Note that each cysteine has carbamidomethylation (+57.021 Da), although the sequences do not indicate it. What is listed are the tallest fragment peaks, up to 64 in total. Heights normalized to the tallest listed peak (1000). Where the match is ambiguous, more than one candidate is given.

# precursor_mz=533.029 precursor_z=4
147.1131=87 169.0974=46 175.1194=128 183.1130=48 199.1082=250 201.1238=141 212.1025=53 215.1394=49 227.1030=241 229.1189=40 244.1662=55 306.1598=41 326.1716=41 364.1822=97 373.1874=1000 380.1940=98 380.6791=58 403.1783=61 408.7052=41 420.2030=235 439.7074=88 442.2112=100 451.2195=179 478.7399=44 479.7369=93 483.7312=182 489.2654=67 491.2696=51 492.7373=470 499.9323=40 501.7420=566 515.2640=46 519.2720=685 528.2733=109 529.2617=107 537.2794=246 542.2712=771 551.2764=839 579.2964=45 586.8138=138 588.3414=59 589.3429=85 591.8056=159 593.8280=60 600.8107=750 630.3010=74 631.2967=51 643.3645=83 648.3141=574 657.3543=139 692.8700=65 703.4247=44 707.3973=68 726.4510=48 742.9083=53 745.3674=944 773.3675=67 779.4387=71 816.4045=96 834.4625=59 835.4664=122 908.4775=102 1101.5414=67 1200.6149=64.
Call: ELHAQGHQTVVLAPEVNMR
Probability correct: 0.99
Modifications: none
Chemical formula: C91H149N29O28S
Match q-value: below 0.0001
From protein: UDP-glucuronosyltransferase (Ugt1a5, B2RT14)
Location: 46-64
Species: Mus musculus
Marked peaks:
175.1194	y(1)
306.1598	y(2)
420.2030	y(3)
519.2720	y(4)
648.3141	y(5)
745.3674	y(6)
373.1874	y(6)++
816.4045	y(7)
408.7052	y(7)++
380.1940	b(3)
773.3675	b(7)
451.2195	b(8)++
501.7420	b(9)++
1101.5414	b(10)
551.2764	b(10)++
1200.6149	b(11)
600.8107	b(11)++
657.3543	b(12)++
692.8700	b(13)++
403.1783	y(3)-NH3
630.3010	y(5)-H2O
364.1822	y(6)-H2O++
442.2112	b(8)-H2O++
492.7373	b(9)-H2O++
542.2712	b(10)-H2O++
591.8056	b(11)-H2O++
215.1394	a(2)
169.0974	internal AP
183.1130	internal TV-H2O
199.1082	internal PE-CO
201.1238	internal TV
227.1030	internal PE
229.1189	internal EV
326.1716	internal PEV

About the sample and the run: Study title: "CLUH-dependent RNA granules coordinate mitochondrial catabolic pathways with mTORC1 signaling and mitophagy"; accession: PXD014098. The sample was taken from Mus musculus. Conditions of this sample: material: primary hepatocytes; genotype: liver-specific Cluh knockout. Proteolysis: trypsin. Instrument: Q Exactive (fragmentation by HCD).